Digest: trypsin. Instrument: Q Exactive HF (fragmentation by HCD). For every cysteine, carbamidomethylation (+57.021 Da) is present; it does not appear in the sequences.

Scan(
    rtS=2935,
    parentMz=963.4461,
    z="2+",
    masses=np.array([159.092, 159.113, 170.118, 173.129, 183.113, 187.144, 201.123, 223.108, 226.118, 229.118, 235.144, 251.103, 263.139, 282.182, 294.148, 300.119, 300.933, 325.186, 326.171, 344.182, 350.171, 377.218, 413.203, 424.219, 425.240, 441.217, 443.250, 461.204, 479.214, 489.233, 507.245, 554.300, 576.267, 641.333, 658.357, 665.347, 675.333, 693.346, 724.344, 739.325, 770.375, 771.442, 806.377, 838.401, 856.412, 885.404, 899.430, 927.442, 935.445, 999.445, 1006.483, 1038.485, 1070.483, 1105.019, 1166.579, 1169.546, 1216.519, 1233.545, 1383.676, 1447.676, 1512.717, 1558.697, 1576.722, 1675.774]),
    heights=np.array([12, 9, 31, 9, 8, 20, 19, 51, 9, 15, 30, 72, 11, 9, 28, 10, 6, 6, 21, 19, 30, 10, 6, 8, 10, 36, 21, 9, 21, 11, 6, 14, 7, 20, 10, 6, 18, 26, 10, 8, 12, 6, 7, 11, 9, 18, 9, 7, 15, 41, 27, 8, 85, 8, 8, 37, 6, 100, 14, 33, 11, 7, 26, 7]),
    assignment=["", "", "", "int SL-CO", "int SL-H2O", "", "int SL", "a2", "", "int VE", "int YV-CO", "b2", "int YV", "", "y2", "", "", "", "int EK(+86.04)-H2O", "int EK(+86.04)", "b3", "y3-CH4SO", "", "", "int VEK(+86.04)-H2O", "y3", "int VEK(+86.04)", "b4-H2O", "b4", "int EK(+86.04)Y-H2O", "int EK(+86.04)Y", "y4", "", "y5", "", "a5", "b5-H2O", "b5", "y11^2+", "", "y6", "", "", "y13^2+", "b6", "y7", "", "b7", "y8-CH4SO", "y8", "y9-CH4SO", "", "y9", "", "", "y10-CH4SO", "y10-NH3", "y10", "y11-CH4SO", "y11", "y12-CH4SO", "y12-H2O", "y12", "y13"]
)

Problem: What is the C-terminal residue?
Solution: Residue: lysine (K).

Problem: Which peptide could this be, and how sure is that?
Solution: SYVEK(+86.04)YANDESLFM(+15.99)K [probable]

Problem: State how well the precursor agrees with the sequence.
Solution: The mass error is +0.6 ppm, as the calculated m/z is 963.4455.

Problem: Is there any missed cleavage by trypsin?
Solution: Zero missed sites.

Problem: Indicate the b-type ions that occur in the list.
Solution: b2, b3, b4, b5, b6 and b7.

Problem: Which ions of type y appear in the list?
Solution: y2, y3, y4, y5, y6, y7, y8, y9, y10, y11, y12 and y13.